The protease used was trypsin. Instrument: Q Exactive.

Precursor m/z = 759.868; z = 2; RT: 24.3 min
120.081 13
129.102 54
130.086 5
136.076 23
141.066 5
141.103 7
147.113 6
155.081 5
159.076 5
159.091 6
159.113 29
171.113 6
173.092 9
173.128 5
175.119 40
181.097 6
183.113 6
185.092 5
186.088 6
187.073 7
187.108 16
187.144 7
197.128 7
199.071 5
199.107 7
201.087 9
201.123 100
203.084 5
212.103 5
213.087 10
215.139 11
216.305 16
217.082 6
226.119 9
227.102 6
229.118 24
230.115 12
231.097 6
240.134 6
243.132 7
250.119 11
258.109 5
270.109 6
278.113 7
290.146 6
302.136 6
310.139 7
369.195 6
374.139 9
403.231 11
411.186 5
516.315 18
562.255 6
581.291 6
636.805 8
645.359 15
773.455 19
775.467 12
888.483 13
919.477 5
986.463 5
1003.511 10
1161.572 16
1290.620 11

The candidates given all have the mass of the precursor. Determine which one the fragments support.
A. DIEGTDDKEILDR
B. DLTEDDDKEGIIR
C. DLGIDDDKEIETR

The answer is A.

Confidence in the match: very strong
Identified fragments: 141.066: internal GT-18 | 159.076: internal GT | 175.119: y1 | 187.073: internal EG | 199.071: internal TD-18 | 201.123: a2 | 217.082: internal TD | 229.118: b2 | 290.146: y2 | 403.231: y3 | 516.315: y4 | 581.291: y10^2+ | 636.805: y11-18^2+ | 645.359: y5 | 773.455: y6 | 888.483: y7 | 1003.511: y8 | 1161.572: y10 | 1290.620: y11